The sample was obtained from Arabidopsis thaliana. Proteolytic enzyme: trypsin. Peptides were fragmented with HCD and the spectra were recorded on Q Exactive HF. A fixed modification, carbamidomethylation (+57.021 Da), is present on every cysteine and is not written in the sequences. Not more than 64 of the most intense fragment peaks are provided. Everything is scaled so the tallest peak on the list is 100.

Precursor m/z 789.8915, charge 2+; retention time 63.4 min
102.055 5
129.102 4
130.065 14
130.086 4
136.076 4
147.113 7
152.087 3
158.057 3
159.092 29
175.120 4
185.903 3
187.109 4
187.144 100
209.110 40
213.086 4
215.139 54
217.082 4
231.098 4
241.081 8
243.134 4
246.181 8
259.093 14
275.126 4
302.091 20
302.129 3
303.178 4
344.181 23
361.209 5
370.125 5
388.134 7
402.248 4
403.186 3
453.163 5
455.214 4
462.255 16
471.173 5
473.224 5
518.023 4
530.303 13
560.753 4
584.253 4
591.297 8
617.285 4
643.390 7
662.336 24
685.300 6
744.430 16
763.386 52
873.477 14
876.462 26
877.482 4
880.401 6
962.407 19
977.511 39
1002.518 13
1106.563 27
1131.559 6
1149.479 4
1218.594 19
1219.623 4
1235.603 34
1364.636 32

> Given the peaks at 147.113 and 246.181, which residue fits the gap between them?
Observed 99.068, residue mass 99.068, matched to valine (V).

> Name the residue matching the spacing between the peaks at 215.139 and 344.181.
They sit 129.042 apart, and that matches glutamate (E) (residue mass 129.043).

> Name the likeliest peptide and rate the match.
#1 TLEEETITAETDVK, 99%

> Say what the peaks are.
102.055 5 imm E
129.102 4 y1-H2O
130.065 14 unassigned
130.086 4 y1-NH3
136.076 4 unassigned
147.113 7 y1
152.087 3 unassigned
158.057 3 unassigned
159.092 29 unassigned
175.120 4 unassigned
185.903 3 unassigned
187.109 4 unassigned
187.144 100 a2
209.110 40 unassigned
213.086 4 int(ET-H2O)
215.139 54 b2
217.082 4 int(TD)
231.098 4 int(ET)
241.081 8 int(EE-H2O)
243.134 4 int(LE)
246.181 8 y2
259.093 14 int(EE)
275.126 4 unassigned
302.091 20 unassigned
302.129 3 unassigned
303.178 4 unassigned
344.181 23 b3
361.209 5 y3
370.125 5 int(EEE-H2O)
388.134 7 int(EEE)
402.248 4 unassigned
403.186 3 unassigned
453.163 5 unassigned
455.214 4 b4-H2O
462.255 16 y4
471.173 5 unassigned
473.224 5 b4
518.023 4 unassigned
530.303 13 unassigned
560.753 4 unassigned
584.253 4 b5-H2O
591.297 8 y5
617.285 4 unassigned
643.390 7 unassigned
662.336 24 y6
685.300 6 b6-H2O
744.430 16 unassigned
763.386 52 y7
873.477 14 unassigned
876.462 26 y8
877.482 4 unassigned
880.401 6 unassigned
962.407 19 unassigned
977.511 39 y9
1002.518 13 unassigned
1106.563 27 y10
1131.559 6 unassigned
1149.479 4 unassigned
1218.594 19 b11
1219.623 4 unassigned
1235.603 34 y11
1364.636 32 y12